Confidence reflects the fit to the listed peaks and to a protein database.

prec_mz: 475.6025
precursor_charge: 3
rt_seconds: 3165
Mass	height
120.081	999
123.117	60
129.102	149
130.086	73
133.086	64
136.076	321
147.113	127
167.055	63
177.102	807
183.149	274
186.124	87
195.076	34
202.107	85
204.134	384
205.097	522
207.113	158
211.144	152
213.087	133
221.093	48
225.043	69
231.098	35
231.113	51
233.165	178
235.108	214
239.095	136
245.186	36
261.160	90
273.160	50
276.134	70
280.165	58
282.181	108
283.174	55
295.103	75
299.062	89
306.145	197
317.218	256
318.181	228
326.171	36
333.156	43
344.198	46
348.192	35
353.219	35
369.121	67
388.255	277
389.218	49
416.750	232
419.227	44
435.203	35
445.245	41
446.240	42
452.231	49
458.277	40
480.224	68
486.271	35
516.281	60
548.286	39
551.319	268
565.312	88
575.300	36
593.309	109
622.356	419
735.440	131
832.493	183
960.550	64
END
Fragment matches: 147.113 = y1 +K, 204.134 = y2 +G, 317.218 = y3 +L, 388.255 = y4 +A, 551.319 = y5 +Y, 622.356 = y6 +A, 735.440 = y7 +L, 832.493 = y8 +P, 416.750 = y8 2+, 960.550 = y10 +GA, 205.097 = b2 +GF, 318.181 = b3 +I, 593.309 = b6 +FGA, 129.102 = y1-H2O, 130.086 = y1-NH3, 186.124 = y2-H2O, 575.300 = b6-H2O, 177.102 = a2, 565.312 = a6, 183.149 = int PL-CO, 207.113 = int AY-CO, 211.144 = int PL, 233.165 = int FI-CO, 235.108 = int AY, 261.160 = int FI, 276.134 = int FGA, 282.181 = int APL, 306.145 = int AYA, 348.192 = int LAY, 353.219 = int APLA, 389.218 = int IFGA, 419.227 = int LAYA, 445.245 = int PLAY, 516.281 = int PLAYA, 120.081 = Imm-F, 136.076 = Imm-Y
Top candidate: GFIFGAPLAYALGK
Confidence: 99%
Modifications: none; Chemical formula: C71H105N15O16; Mass error: -0.5 ppm; Matched intensity: 82%; Cleavages seen: 11 of 13; Organism: Acetivibrio thermocellus; Neutral mass: 1423.786 Da

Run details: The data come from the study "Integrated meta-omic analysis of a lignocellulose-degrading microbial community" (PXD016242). Sample conditions: organism: SEM1b microbial consortium (Ruminiclostridium thermocellum, Coprothermobacter proteolyticus, Methanothermobacter thermautotrophicus and others); material: cells from culture; medium: spruce cellulose medium; time: 13 h. Proteins were cut into peptides with trypsin. The mass spectrometer used was Q Exactive, with HCD as the fragmentation method.